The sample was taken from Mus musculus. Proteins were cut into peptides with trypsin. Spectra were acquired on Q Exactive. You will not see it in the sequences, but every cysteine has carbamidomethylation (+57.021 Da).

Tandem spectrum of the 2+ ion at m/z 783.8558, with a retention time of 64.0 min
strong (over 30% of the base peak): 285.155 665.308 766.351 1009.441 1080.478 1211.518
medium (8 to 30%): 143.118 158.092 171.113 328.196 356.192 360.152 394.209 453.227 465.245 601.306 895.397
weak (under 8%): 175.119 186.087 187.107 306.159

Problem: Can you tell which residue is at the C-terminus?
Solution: Arginine, written R.

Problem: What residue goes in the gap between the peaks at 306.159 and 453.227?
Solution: The gap amounts to 147.068; the matching residue is phenylalanine (F) at residue mass 147.068.

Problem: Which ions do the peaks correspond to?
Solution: 175.119: y1, 306.159: y2, 453.227: y3, 665.308: y5, 766.351: y6, 895.397: y7, 1009.441: y8, 1080.478: y9, 1211.518: y10, 171.113: b2, 285.155: b3, 356.192: b4, 158.092: y1-NH3, 143.118: a2, 328.196: a4, 186.087: int. NA, 360.152: int. PDF

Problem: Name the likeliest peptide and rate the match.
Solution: GLNAMANETPDFMR, 99%

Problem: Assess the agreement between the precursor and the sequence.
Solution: Calculated m/z: 783.8556; error: +0.3 ppm.

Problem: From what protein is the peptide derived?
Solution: Nebulin (Neb, A0A571BF58), residues 6782 to 6795; number of other genes with the same peptide: 1.

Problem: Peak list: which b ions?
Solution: b2, b3 and b4.

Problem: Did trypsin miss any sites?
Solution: No.